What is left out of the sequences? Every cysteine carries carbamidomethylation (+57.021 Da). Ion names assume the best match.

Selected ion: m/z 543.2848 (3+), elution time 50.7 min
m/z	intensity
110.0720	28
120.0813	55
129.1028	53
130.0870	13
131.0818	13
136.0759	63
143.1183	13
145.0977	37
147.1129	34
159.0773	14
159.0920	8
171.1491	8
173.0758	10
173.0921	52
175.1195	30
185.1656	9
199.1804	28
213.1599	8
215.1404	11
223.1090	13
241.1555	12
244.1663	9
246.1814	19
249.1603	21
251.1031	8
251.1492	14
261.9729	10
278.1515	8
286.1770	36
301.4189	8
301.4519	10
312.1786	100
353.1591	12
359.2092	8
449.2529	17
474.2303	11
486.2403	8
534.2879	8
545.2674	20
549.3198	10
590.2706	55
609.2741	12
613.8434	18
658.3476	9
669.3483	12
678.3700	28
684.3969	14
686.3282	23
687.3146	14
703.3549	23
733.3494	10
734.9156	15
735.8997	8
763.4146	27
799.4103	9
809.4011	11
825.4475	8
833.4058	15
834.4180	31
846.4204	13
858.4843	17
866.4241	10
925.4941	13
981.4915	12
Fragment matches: 175.12 = y1 +R | 312.18 = y2 +H | 590.27 = y4 +YD | 703.35 = y5 +I | 866.42 = y6 +Y | 686.33 = y10++ | 129.10 = b2++ +KK | 925.49 = b7 | 110.07 = imm(H) | 120.08 = imm(F) | 136.08 = imm(Y)
Likeliest peptide: KKFPFNYIYDHR
Probability correct: 99%
Close rivals: none in contention
Modified residues: none; Elemental formula: C79H110N20O18; Mass error: +1.1 ppm; Matched intensity: 36%; Bond coverage: 6 of 11; Organism: Danio rerio

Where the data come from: The sample analysed here came from Danio rerio. The sample: material: gastrointestinal tract. Protease for the digest: trypsin. Fragmentation by HCD; spectra measured on Q Exactive HF.